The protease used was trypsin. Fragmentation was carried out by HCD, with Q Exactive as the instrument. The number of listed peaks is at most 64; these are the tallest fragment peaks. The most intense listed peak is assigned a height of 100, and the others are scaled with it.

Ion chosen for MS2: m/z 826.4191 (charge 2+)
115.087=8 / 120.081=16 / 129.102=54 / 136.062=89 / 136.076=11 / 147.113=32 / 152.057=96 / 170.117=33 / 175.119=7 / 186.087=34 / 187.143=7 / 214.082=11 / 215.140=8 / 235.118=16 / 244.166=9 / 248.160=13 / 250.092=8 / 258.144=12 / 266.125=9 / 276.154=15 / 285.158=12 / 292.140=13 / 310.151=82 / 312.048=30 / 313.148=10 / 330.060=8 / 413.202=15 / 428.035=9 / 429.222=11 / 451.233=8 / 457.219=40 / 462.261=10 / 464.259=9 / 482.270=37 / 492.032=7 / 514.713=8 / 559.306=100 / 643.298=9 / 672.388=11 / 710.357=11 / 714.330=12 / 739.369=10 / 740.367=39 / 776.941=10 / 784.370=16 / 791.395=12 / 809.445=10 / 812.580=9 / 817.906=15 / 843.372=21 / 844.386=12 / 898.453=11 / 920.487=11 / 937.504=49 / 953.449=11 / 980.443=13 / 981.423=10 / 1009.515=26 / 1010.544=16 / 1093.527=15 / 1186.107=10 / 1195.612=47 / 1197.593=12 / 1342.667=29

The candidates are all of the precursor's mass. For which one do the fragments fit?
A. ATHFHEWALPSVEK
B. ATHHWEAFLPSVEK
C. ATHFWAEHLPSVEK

Option: C; peptide: ATHFWAEHLPSVEK.

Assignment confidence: almost certain, 99%
Fragment assignments:
imm(F): 120.081
y1-H2O: 129.102
y1: 147.113
y2-H2O: 258.144
y2: 276.154
b3-H2O: 292.140
b3: 310.151
PSVE internal: 413.202
a4: 429.222
b4: 457.219
y4: 462.261
y5: 559.306
b5: 643.298
y6: 672.388
b6: 714.330
y12^2: 740.367
y7: 809.445
parent-NH3^2: 817.906
b7: 843.372
y8-H2O: 920.487
b8: 980.443
y9: 1009.515
b9: 1093.527
y10: 1195.612
y11: 1342.667